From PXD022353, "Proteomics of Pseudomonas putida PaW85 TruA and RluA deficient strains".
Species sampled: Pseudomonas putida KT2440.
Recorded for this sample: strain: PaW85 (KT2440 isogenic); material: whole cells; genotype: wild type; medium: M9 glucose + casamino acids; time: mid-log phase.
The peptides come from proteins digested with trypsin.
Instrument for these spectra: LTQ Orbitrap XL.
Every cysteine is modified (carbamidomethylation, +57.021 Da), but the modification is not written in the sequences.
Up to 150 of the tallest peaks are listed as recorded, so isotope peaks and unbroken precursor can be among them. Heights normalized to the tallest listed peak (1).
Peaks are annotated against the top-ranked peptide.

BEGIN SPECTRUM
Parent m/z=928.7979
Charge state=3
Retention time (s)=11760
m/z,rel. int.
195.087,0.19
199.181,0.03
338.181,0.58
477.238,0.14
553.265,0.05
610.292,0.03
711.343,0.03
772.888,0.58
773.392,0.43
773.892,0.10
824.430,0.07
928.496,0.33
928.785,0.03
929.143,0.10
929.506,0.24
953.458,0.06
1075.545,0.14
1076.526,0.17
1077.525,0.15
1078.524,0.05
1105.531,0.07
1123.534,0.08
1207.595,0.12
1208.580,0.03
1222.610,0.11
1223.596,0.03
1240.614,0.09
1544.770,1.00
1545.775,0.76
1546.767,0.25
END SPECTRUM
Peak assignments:
mz,ion
338.181,y2 +YR
1075.545,y8
1544.770,y13
772.888,y13++
195.087,b2 +GH
610.292,b6
711.343,b7 +T
824.430,b8 +L
953.458,b9 +E
477.238,b9++
1240.614,b12 +STV
1123.534,b11-H2O
1222.610,b12-H2O
1223.596,b12-NH3
773.392,y13++ iso1
773.892,y13++ iso2
1545.775,y13 iso1
1546.767,y13 iso2
Proposed peptide: GHSQSLTLESTVPGSDLSFFKLDYR
Confidence: fairly confident
Modifications: none; Calculated monoisotopic mass: 2783.3766 Da; Mass error: -1.7 ppm; Explained intensity: 77%; Bond coverage: 8 of 24; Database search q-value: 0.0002; Protein: Outer membrane protein assembly factor BamA (bamA, Q88MH2); Location: 581-605; Organism: Pseudomonas putida